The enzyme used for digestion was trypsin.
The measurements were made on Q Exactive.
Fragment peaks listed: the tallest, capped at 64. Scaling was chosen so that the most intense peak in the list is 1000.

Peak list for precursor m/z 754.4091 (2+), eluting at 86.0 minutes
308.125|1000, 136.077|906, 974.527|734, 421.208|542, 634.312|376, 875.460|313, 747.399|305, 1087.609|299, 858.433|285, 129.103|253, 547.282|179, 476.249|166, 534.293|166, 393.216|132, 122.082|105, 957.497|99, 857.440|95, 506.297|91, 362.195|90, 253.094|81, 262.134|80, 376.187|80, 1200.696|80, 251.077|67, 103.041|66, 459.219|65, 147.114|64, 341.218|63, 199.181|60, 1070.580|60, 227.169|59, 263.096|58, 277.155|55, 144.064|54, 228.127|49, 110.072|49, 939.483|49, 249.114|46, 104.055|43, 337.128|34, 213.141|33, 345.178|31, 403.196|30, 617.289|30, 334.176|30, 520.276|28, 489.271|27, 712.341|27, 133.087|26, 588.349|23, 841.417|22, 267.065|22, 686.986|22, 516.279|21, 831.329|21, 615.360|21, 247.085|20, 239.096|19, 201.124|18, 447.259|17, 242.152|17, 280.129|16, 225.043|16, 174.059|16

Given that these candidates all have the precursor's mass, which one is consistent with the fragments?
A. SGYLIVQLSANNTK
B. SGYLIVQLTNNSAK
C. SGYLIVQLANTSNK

Option A: SGYLIVQLSANNTK. b and y ions matched to peaks: 12 for A, 10 for B and 10 for C.

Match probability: 99%
Matched peaks:
147.11  y1
476.25  y4
547.28  y5
634.31  y6
747.40  y7
875.46  y8
974.53  y9
1087.61  y10
1200.70  y11
308.13  b3
421.21  b4
534.29  b5
129.10  y1-H2O
345.18  y3-NH3
459.22  y4-NH3
617.29  y6-NH3
857.44  y8-H2O
858.43  y8-NH3
957.50  y9-NH3
1070.58  y10-NH3
403.20  b4-H2O
516.28  b5-H2O
280.13  a3
393.22  a4
506.30  a5
201.12  int. LS
242.15  int. QL
277.16  int. YL
334.18  int. GYL
341.22  int. IVQ
447.26  int. GYLI
136.08  imm Y